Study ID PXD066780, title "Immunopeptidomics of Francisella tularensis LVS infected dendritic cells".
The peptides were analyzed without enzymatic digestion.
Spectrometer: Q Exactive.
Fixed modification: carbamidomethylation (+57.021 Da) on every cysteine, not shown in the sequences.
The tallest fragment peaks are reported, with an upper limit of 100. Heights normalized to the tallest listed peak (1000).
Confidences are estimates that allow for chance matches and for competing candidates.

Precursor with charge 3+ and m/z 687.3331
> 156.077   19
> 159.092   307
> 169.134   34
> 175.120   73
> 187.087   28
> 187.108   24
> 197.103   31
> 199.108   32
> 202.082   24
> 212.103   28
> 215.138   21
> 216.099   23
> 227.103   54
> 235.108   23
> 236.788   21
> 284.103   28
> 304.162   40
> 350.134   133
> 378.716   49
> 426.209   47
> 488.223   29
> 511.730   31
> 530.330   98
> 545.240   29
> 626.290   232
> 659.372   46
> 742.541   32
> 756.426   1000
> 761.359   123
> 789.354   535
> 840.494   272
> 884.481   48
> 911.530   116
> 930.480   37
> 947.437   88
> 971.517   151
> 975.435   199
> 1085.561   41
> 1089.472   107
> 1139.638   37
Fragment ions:
| m/z | ion |
|---|---|
| 175.120 | y1 +R |
| 304.162 | y2 +E |
| 530.330 | y4 +IL |
| 659.372 | y5 +E |
| 756.426 | y6 +P |
| 378.716 | y6^2+ |
| 884.481 | y7 +Q |
| 971.517 | y8 +S |
| 1085.561 | y9 +N |
| 426.209 | b4 |
| 626.290 | b6 +AE |
| 789.354 | b7 +Y |
| 975.435 | b8 +W |
| 488.223 | b8^2+ |
| 1089.472 | b9 +N |
| 545.240 | b9^2+ |
| 197.103 | b2-NH3 |
| 761.359 | a7 |
| 947.437 | a8 |
| 199.108 | int PE-CO |
| 202.082 | int NS |
| 216.099 | int SQ |
| 227.103 | int PE |
| 159.092 | imm W |
Top candidate: GRPDAEYWNSQPEILER (99%)
Modified residues: none; Monoisotopic mass: 2058.9759 Da; Precursor error: +0.8 ppm; Backbone bonds with an ion: 11 of 16; Residues the ladder does not order: G1-D4, A5-E6